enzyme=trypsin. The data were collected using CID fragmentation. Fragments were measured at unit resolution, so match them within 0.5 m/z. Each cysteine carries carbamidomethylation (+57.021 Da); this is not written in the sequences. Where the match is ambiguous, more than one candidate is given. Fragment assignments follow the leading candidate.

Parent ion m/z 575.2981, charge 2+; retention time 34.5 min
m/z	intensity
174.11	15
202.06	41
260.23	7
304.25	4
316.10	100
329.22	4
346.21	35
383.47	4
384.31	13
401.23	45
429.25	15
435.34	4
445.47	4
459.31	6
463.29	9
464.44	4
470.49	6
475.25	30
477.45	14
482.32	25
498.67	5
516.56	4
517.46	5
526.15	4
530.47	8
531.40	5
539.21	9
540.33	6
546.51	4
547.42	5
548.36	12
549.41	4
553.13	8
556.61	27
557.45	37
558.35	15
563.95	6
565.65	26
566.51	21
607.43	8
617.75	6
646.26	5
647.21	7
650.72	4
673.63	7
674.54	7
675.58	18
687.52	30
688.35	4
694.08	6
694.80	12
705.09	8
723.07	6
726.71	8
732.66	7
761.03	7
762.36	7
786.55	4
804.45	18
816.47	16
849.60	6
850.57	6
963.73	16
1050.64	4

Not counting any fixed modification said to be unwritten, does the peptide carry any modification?
No, none.

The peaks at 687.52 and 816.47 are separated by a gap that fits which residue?
The residue matching the gap of 128.95 is glutamate (E), residue mass 129.04.

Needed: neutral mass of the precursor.
1148.582 Da, where the mass equals 2 times (m/z − 1.00728).

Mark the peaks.
* 316.10 = b3-H2O
* 329.22 = y3-NH3
* 346.21 = y3
* 435.34 = a4
* 463.29 = b4
* 475.25 = y4
* 482.32 = y8^2
* 548.36 = a5
* 687.52 = y6
* 688.35 = y6 13C
* 786.55 = b7-H2O
* 804.45 = b7
* 816.47 = y7
* 963.73 = y8
* 1050.64 = y9

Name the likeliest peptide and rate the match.
VSFEIVEGNR (99%)

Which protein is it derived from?
Cold shock protein CspB (cspB, P32081), residues 47 to 56; number of other genes with the same peptide: 1.

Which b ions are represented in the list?
b4 and b7.

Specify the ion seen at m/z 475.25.
The peak at m/z 475.25 belongs to y4, i.e. the last 4 residues (EGNR), charge 1+.

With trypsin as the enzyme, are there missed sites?
It has none.